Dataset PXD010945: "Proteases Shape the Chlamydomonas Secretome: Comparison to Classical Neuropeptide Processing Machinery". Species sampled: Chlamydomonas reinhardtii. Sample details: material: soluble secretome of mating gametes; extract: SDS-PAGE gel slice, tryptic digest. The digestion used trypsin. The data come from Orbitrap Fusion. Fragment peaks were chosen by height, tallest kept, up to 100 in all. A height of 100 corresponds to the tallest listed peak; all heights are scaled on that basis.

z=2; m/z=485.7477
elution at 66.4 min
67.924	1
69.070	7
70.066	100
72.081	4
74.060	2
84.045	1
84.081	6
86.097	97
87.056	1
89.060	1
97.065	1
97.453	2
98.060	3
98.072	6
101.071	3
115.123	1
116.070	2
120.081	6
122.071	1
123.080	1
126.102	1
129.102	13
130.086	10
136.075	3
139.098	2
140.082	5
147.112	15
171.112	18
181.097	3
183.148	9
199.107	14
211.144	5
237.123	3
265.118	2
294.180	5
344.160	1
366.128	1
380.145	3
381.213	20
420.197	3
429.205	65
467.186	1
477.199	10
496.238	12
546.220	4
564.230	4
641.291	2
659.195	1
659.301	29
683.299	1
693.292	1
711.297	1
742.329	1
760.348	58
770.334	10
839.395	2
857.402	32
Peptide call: IPTYDSFK
ID confidence: almost certain, 99%
Mods: none
Molecular formula: C46H67N9O14
Precursor error: +0.1 ppm
Explained intensity: 89%
Bond coverage: 7 of 7
Taxon: Chlamydomonas reinhardtii
Order not shown by the fragments: none
Fragment assignments: immonium P 70.066; immonium T 74.060; immonium K-17 84.081; immonium L/I 86.097; immonium F 120.081; y1-18 129.102; y1-17 130.086; immonium Y 136.075; y1 147.112; int PT-28 171.112; int PT-18 181.097; a2 183.148; int PT 199.107; b2 211.144; int TY-28 237.123; int TY 265.118; y2 294.180; int YDS 366.128; int TYD 380.145; y3 381.213; y7-18^2+ 420.197; y7^2+ 429.205; int PTYD 477.199; y4 496.238; int PTYDS 564.230; y5-18 641.291; y5 659.301; int PTYDSF 711.297; y6 760.348; y7-18 839.395; y7 857.402